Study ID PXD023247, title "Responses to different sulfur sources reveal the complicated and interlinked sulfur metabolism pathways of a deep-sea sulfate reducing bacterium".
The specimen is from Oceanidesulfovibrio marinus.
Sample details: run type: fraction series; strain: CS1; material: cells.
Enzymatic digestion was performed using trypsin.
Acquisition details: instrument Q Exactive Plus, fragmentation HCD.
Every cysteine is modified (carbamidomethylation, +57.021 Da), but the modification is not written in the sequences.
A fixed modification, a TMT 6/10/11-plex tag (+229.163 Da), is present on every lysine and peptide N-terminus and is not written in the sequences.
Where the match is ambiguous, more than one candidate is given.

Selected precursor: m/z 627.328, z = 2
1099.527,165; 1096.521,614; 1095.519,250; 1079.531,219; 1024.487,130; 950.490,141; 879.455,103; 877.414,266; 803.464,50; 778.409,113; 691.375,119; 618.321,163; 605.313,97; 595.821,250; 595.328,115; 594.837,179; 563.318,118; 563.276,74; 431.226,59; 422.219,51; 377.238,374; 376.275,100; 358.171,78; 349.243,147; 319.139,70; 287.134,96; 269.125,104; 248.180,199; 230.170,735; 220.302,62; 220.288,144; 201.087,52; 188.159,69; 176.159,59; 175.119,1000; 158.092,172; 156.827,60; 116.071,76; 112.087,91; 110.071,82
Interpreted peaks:
- 175.119: y1 +R
- 563.276: y5
- 877.414: y7 +WQ
- 377.238: b1 +F
- 563.318: b2 +W
- 691.375: b3 +Q
- 778.409: b4 +S
- 879.455: b5 +T
- 950.490: b6 +A
- 1079.531: b7 +E
- 158.092: y1-17
- 287.134: y2-17
- 358.171: y3-17
- 349.243: a1
- 618.321: p-18^2
- 201.087: internal AE
- 112.087: immonium R-17
- 230.170: tag ion
Best hit: FWQSTAER
ID confidence: firm
Mods: only the fixed ones | Formula: C54[13C]4H85N14[15N]O16 | Backbone bonds with an ion: 7 of 7 | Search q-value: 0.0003 | Protein's organism: Oceanidesulfovibrio marinus | Observed mass: 1252.641 Da